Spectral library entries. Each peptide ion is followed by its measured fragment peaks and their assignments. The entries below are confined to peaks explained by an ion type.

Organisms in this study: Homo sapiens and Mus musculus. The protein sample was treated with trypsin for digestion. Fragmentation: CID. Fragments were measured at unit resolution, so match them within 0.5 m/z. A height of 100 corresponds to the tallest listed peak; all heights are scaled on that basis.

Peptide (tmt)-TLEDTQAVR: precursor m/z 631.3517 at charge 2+
    m/z=331.2 | ab=5 | ann=b1
    m/z=444.2 | ab=6 | ann=b2
    m/z=573.0 | ab=13 | ann=b3
    m/z=574.2 | ab=100 | ann=y5
    m/z=575.2 | ab=21 | ann=y5 isotope
    m/z=622.4 | ab=45 | ann=p-H2O++
    m/z=818.2 | ab=5 | ann=y7
    m/z=931.4 | ab=8 | ann=y8
    m/z=988.3 | ab=17 | ann=b7
    m/z=989.4 | ab=7 | ann=b7 isotope
    m/z=1087.4 | ab=13 | ann=b8
    m/z=1088.3 | ab=7 | ann=b8 isotope
ID confidence: secure

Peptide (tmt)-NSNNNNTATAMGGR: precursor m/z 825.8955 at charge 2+
    m/z=420.3 | ab=35 | ann=y4
    m/z=431.3 | ab=54 | ann=b2
    m/z=545.4 | ab=47 | ann=b3
    m/z=663.3 | ab=47 | ann=y7
    m/z=1059.6 | ab=32 | ann=b8
    m/z=1160.4 | ab=50 | ann=b9
    m/z=1307.2 | ab=100 | ann=y13
    m/z=1308.3 | ab=60 | ann=y13 isotope
ID confidence: secure

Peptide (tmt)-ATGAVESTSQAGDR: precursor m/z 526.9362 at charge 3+
    m/z=290.2 | ab=8 | ann=y2
    m/z=347.1 | ab=36 | ann=y3
    m/z=411.1 | ab=12 | ann=y8++
    m/z=418.1 | ab=39 | ann=y4
    m/z=459.2 | ab=5 | ann=b3
    m/z=464.7 | ab=67 | ann=b8-H2O++
    m/z=473.7 | ab=18 | ann=b8++
    m/z=517.1 | ab=31 | ann=b9++
    m/z=521.1 | ab=87 | ann=p-H2O+++
    m/z=546.1 | ab=29 | ann=y5
    m/z=581.2 | ab=27 | ann=b10++
    m/z=616.8 | ab=100 | ann=b11++
    m/z=629.2 | ab=22 | ann=b5
    m/z=633.2 | ab=38 | ann=y6
    m/z=734.2 | ab=13 | ann=y7
    m/z=758.3 | ab=16 | ann=b6
    m/z=821.2 | ab=15 | ann=y8
    m/z=845.4 | ab=5 | ann=b7
ID confidence: secure

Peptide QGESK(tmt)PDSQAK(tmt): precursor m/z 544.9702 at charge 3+
    m/z=298.0 | ab=5 | ann=b3-NH3
    m/z=371.2 | ab=11 | ann=b5-H2O++
    m/z=376.1 | ab=11 | ann=y1
    m/z=428.7 | ab=16 | ann=b6++ or y6-H2O++
    m/z=437.7 | ab=50 | ann=y6++
    m/z=447.2 | ab=16 | ann=y2
    m/z=448.2 | ab=3 | ann=y2 isotope
    m/z=477.3 | ab=10 | ann=b7-H2O++ or y9-H2O+++
    m/z=486.1 | ab=4 | ann=b7++
    m/z=529.9 | ab=3 | ann=b8++
    m/z=539.0 | ab=100 | ann=p-H2O+++
    m/z=575.3 | ab=6 | ann=y3
    m/z=576.5 | ab=2 | ann=y3 isotope
    m/z=662.3 | ab=9 | ann=y4
    m/z=724.3 | ab=4 | ann=y9++
    m/z=741.4 | ab=3 | ann=b5-H2O
    m/z=874.4 | ab=19 | ann=y6
    m/z=875.5 | ab=5 | ann=y6 isotope
ID confidence: secure

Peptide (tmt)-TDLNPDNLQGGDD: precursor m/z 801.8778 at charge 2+
    m/z=363.0 | ab=27 | ann=y4
    m/z=473.0 | ab=5 | ann=y5-H2O
    m/z=491.0 | ab=23 | ann=y5
    m/z=559.1 | ab=26 | ann=b3
    m/z=604.1 | ab=12 | ann=y6
    m/z=673.4 | ab=100 | ann=b4
    m/z=770.3 | ab=4 | ann=b5
    m/z=912.3 | ab=4 | ann=y9-H2O
    m/z=913.1 | ab=6 | ann=y9-NH3
    m/z=930.3 | ab=56 | ann=y9
    m/z=931.2 | ab=16 | ann=y9 isotope
    m/z=999.5 | ab=13 | ann=b7
    m/z=1000.4 | ab=6 | ann=b7 isotope
    m/z=1044.2 | ab=16 | ann=y10
    m/z=1045.0 | ab=5 | ann=y10 isotope
    m/z=1112.4 | ab=26 | ann=b8
    m/z=1113.2 | ab=18 | ann=b8 isotope
    m/z=1240.3 | ab=48 | ann=b9
    m/z=1241.5 | ab=29 | ann=b9 isotope
    m/z=1297.4 | ab=4 | ann=b10
ID confidence: secure